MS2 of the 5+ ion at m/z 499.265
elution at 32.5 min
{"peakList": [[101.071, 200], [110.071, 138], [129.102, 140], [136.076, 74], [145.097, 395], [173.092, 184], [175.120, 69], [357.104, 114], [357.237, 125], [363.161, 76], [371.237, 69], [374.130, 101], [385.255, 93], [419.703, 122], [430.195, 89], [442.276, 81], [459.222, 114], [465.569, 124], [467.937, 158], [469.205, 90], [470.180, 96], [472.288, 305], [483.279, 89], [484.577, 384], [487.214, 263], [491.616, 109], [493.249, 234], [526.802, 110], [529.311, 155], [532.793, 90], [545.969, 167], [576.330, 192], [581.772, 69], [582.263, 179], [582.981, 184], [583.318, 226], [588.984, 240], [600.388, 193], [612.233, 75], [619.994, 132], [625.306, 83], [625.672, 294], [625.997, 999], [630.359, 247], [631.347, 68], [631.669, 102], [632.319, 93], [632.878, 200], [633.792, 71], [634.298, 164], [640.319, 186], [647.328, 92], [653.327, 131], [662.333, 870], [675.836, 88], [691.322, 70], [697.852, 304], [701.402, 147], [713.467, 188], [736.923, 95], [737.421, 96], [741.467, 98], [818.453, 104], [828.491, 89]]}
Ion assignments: y1 +R = 175.12 | y3 +PL = 385.26 | y4 +S = 472.29 | y5 +K = 600.39 | y6 +L = 713.47 | y6++ = 357.24 | y7 +D = 828.49 | y8++ +H = 483.28 | y9++ +S = 526.80 | y10++ +V = 576.33 | y11++ +I = 632.88 | y12++ +H = 701.40 | y12+++ = 467.94 | y13++ +A = 736.92 | y13+++ = 491.62 | y14++ +Y = 818.45 | y14+++ = 545.97 | y15+++ +E = 588.98 | y16+++ +Q = 631.67 | b4 = 430.20 | b5 +G = 487.21 | b5-H2O = 469.21 | b5-NH3 = 470.18 | a5 = 459.22 | internal SNDG = 374.13 | Q immonium = 101.07 | H immonium = 110.07 | Y immonium = 136.08 | y13++ iso1 = 737.42
Call: ISNDGLQEYAHIVSHDLKSPLR - 0.99
Molecular formula: C109H174N32O35 | Calculated monoisotopic mass: 2491.2819 Da | Share of listed intensity explained: 37% | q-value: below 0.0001 | Organism: Cellulophaga lytica | Measured neutral mass: 2491.289 Da | Residues the ladder does not order: I1-D4, P20-L21

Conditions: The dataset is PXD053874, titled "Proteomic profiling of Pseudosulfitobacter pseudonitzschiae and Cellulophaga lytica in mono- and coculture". The study covers Cellulophaga lytica and Pseudosulfitobacter pseudonitzschiae. Protease: trypsin. Measured on Orbitrap Exploris 480 (HCD).